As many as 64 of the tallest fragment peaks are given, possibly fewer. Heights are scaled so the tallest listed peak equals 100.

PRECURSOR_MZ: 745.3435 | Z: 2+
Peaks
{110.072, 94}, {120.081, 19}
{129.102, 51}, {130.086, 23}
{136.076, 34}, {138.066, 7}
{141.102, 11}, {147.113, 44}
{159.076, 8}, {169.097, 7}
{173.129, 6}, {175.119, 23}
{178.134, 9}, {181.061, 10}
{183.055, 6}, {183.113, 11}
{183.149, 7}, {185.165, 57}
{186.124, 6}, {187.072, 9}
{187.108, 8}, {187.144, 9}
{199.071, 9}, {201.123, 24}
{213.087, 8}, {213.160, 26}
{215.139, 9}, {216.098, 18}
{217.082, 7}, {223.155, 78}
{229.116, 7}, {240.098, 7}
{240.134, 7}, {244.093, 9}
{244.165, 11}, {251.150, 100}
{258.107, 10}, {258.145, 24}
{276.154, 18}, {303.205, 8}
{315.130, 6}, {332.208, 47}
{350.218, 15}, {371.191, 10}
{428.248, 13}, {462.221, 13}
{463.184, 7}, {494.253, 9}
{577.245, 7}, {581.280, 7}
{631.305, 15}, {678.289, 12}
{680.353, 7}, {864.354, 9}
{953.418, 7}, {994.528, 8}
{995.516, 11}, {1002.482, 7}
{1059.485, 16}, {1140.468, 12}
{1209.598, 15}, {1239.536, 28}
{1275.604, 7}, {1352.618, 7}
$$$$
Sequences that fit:
- HLVFEADTDADEK (99%)
Modifications: none; Mass error: -0.5 ppm; Matched intensity: 64%; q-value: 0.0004
Ions assigned:
ion	m/z
y1	147.113
y2	276.154
y4	462.221
y5	577.245
y6	678.289
y8	864.354
y10	1140.468
y11	1239.536
y12	1352.618
b2	251.150
b3	350.218
y1-18	129.102
y1-17	130.086
y2-18	258.145
b3-18	332.208
a2	223.155
internal AD-28	159.076
internal LV-28	185.165
internal AD	187.072
internal DT-18	199.071
internal LV	213.160
internal DT	217.082
internal FEAD	463.184
imm. H	110.072
imm. F	120.081

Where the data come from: The study's record names Spodoptera frugiperda and Trichoplusia ni. Proteins were digested with trypsin. Fragments with a clear isotope pattern were recalculated as singly charged ions.